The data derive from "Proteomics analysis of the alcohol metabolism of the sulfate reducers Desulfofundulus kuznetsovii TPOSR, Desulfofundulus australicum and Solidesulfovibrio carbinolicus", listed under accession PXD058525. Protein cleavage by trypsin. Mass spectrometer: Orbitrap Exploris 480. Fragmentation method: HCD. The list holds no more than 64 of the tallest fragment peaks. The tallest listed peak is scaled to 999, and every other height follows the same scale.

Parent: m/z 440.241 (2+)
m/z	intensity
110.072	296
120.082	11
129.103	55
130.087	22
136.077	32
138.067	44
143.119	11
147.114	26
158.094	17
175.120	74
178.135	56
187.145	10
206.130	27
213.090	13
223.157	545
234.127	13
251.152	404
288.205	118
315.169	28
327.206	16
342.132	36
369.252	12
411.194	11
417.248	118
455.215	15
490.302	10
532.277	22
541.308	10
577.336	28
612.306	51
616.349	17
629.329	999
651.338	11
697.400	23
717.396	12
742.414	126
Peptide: HLPDEIR
Certainty: very high
Modifications: none; Chemical formula: C38H62N12O12; Calculated mass: 878.4610 Da; Intensity explained: 86%; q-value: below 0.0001; From protein: Fis family transcriptional regulator (C3Y92_19545, A0A4V0YRC4); Location: 378-384; Order not fixed by the main ion series: none
Ions assigned: 110.072 -> immonium H, 158.094 -> y1-NH3, 175.120 -> y1, 213.090 -> internal-PD, 223.157 -> a2, 251.152 -> b2, 288.205 -> y2, 315.169 -> y5^2+, 342.132 -> internal-PDE, 417.248 -> y3, 455.215 -> internal-LPDE, 532.277 -> y4, 612.306 -> y5-NH3, 629.329 -> y5, 742.414 -> y6